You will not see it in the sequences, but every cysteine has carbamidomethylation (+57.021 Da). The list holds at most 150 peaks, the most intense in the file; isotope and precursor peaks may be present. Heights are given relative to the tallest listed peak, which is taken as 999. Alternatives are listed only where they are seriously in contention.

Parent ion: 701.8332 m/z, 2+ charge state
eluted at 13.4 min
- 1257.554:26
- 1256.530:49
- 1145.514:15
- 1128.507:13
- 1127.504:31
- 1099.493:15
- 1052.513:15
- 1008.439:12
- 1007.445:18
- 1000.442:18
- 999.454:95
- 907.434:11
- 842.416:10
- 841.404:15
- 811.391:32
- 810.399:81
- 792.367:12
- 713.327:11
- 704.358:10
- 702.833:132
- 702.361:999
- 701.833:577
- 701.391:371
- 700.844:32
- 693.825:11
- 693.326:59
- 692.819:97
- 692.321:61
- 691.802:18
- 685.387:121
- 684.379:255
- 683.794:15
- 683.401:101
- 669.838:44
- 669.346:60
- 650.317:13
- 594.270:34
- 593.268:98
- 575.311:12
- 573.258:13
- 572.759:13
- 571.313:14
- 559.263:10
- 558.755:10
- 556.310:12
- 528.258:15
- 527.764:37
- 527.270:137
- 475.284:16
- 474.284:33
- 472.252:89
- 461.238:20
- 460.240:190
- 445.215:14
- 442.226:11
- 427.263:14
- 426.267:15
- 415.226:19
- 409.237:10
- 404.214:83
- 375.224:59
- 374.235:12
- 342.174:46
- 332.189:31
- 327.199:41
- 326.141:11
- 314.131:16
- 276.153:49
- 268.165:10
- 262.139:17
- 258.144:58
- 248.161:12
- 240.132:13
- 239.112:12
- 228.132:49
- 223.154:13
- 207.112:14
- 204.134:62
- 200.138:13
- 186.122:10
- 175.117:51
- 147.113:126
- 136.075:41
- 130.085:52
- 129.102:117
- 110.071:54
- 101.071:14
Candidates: {"YADSRPPPDGAEK": 0.90}
Calculated mass: 1401.6525 Da; Precursor error: -0.4 ppm; Explained intensity: 30%; Backbone bonds with an ion: 5 of 12; From protein: RRM domain-containing protein (100115497, A0A7M7M6K2)
Fragment ions:
| m/z | ion |
|---|---|
| 129.102 | y1-18 |
| 130.085 | y1-17 |
| 136.075 | imm(Y) |
| 147.113 | y1 |
| 207.112 | a2 |
| 258.144 | y2-18 |
| 276.153 | y2 |
| 404.214 | y4 |
| 527.270 | y10^2 |
| 593.268 | b5 |
| 594.270 | b5+i |
| 701.833 | p^2 |
| 810.399 | y8 |
| 999.454 | b9 |
| 1127.504 | b11 |
| 1128.507 | b11+i |

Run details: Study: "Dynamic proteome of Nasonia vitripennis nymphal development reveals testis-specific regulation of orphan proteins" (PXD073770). The sample originates from Nasonia vitripennis. Proteins were digested with trypsin. The instrument in this experiment was Q Exactive HF.